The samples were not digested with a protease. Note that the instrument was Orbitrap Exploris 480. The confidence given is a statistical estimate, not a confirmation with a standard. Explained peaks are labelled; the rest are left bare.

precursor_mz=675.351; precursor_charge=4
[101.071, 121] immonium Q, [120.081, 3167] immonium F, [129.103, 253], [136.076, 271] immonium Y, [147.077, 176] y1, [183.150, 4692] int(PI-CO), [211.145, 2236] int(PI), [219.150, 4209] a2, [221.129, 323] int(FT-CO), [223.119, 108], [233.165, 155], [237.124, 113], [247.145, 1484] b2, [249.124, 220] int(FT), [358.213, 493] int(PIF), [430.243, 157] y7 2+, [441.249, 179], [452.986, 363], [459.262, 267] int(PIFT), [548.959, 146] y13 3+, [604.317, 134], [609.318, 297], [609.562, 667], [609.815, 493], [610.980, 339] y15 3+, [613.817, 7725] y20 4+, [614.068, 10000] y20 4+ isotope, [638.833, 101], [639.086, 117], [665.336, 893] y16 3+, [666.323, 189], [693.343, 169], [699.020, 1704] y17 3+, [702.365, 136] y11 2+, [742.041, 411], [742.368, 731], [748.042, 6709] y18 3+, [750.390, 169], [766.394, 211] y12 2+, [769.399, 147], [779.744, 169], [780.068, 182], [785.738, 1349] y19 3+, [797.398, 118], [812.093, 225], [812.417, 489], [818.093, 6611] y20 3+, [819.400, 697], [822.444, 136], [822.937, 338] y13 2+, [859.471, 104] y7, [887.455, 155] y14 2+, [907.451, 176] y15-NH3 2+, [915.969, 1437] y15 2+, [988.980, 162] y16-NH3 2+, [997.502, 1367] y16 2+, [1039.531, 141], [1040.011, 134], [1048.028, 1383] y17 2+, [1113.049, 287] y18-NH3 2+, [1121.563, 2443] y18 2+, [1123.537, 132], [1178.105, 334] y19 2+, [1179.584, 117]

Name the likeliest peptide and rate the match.
FVPIFTYGELQRMQEKERNKGQ (99%)